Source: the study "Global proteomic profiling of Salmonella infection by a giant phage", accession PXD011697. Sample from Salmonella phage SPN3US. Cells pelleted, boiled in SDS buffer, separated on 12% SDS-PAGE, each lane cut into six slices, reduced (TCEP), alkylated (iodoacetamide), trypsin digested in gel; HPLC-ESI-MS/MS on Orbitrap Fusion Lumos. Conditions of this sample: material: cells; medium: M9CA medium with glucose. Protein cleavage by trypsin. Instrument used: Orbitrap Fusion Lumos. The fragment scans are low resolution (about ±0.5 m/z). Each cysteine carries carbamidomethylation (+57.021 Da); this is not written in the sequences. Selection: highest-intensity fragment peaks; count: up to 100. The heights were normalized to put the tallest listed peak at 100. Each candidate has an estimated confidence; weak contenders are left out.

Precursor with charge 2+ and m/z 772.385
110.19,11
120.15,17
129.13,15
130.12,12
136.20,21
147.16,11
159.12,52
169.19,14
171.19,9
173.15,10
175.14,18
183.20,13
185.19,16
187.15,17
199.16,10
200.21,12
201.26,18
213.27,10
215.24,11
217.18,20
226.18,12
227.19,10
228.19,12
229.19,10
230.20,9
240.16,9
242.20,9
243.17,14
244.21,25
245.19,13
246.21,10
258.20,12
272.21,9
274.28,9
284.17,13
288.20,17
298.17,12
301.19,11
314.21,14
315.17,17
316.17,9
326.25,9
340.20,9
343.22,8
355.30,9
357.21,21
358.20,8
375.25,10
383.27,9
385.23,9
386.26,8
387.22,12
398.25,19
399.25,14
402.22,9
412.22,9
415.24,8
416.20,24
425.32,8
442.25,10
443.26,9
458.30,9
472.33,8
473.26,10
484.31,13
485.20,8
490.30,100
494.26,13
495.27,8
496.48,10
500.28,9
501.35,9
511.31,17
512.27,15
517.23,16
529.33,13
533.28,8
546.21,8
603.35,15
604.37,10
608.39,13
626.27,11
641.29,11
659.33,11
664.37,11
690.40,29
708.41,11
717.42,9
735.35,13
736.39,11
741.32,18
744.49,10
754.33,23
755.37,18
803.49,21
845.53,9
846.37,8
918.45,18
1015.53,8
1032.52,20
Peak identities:
175.14 → y1
490.30 → y4
603.35 → y5
690.40 → y6
803.49 → y7
918.45 → y8
1032.52 → y9
326.25 → b3
512.27 → b4
626.27 → b5
741.32 → b6
288.20 → y2-H2O
375.25 → y3-H2O
473.26 → y4-NH3
1015.53 → y9-NH3
494.26 → b4-H2O
608.39 → b5-H2O
298.17 → a3
484.31 → a4
159.12 → W immonium
Peptide call: [Gln->pyro-Glu]-QLTWNDLSIPSMR - 99%
Elemental formula: C68H106N18O21S | Monoisotopic mass: 1542.7501 Da | Intensity explained: 31% | From protein: Putative virion structural protein 25 (SPN3US_0258, G5DF01) | Protein positions: 280-292 | Precursor neutral mass: 1542.755 Da | Stretches of unproven order: Q1-T3, P10-M12